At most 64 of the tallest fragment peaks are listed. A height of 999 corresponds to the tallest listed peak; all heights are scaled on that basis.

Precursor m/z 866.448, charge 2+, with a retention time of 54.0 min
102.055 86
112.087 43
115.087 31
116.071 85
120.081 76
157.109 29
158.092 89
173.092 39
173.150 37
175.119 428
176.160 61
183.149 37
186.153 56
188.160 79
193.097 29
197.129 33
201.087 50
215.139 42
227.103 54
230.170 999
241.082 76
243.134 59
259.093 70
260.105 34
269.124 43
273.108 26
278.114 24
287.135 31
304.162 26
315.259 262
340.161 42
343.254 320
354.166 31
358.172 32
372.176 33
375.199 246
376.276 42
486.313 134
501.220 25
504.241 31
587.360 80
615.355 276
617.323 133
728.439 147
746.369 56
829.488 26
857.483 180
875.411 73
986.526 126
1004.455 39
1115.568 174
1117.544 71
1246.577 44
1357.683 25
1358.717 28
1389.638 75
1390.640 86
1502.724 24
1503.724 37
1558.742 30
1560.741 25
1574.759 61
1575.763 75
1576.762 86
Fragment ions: {"102.06": "E immonium", "112.09": "R-NH3 immonium", "157.11": "y1-H2O", "158.09": "y1-NH3", "173.09": "internal EA-CO", "175.12": "y1", "201.09": "internal EA", "215.14": "internal EL-CO", "230.17": "cleaved tag", "241.08": "internal EE-H2O", "243.13": "internal EL", "259.09": "internal EE", "273.11": "internal E(me)E", "287.14": "y2-NH3", "304.16": "y2", "315.26": "a1", "343.25": "b1", "354.17": "internal ELE-H2O", "358.17": "y3-NH3", "372.18": "internal ELE", "375.20": "y3", "486.31": "b2", "501.22": "internal ELEE", "504.24": "y4", "587.36": "a3", "615.36": "b3", "617.32": "y5", "728.44": "b4", "746.37": "y6", "829.49": "a5", "857.48": "b5", "875.41": "y7", "986.53": "b6", "1004.46": "y8", "1115.57": "b7", "1117.54": "y9", "1246.58": "y10", "1357.68": "b9", "1389.64": "y11", "1390.64": "y11 iso1"}
Ranking:
1) (tmt)-IE(me)ELEEEIEAER (0.45)
2) (tmt)-IE(me)ELEEELEAER (0.45)

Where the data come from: Sample from Mus musculus. Conditions of this sample: strain: C57BL/6 background; material: tibialis anterior muscle; health: mixed: healthy and Duchenne muscular dystrophy models; time: 80 weeks of age; multiplexed genotypes: wild type, mdx, mdx52 (3 mice each); fraction: IEF fraction 21. Protease: trypsin. Instrument used: Q Exactive. Fragmentation used: HCD.